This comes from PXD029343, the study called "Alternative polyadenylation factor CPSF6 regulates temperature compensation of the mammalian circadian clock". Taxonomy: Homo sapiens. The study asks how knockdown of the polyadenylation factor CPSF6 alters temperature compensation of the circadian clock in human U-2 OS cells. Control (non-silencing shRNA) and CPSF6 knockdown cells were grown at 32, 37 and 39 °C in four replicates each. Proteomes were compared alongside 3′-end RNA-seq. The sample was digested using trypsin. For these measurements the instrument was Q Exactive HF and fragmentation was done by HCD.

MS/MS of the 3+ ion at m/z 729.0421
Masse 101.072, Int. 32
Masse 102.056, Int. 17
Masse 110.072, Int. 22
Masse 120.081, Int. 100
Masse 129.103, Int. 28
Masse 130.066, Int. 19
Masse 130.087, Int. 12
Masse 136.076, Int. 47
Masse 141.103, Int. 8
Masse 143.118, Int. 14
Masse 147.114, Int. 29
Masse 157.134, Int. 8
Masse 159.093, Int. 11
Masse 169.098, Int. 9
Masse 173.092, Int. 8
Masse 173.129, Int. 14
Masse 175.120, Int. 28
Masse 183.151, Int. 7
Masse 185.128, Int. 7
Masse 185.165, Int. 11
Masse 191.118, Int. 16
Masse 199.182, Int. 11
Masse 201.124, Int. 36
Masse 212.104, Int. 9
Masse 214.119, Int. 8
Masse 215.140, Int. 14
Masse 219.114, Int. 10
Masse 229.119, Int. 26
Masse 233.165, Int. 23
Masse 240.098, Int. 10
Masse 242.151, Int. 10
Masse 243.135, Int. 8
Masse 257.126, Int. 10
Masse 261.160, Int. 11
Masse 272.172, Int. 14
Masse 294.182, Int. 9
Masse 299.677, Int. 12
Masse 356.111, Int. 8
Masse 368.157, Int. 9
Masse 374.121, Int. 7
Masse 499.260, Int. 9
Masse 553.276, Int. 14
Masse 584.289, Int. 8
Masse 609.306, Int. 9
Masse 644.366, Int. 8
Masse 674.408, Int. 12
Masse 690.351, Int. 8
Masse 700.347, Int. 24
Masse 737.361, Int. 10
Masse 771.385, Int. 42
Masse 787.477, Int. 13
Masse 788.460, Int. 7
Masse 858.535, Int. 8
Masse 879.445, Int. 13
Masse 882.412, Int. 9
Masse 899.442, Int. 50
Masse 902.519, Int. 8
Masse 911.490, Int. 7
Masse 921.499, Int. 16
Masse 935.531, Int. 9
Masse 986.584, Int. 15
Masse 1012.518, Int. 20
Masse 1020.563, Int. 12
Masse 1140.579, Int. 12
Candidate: FAN[+0.9840]SLVGVQQQLQAFNTYR (confidence 90%)
Modifications: deamidation on N3
Matched peaks:
F immonium: 120.08
y7: 899.44
Y immonium: 136.08
y6: 771.39
Q immonium: 101.07
y1: 175.12
y5: 700.35
y8: 1012.52
a2: 191.12
y4: 553.28
y9: 1140.58
b2: 219.11
y7-NH3: 882.41
b7: 690.35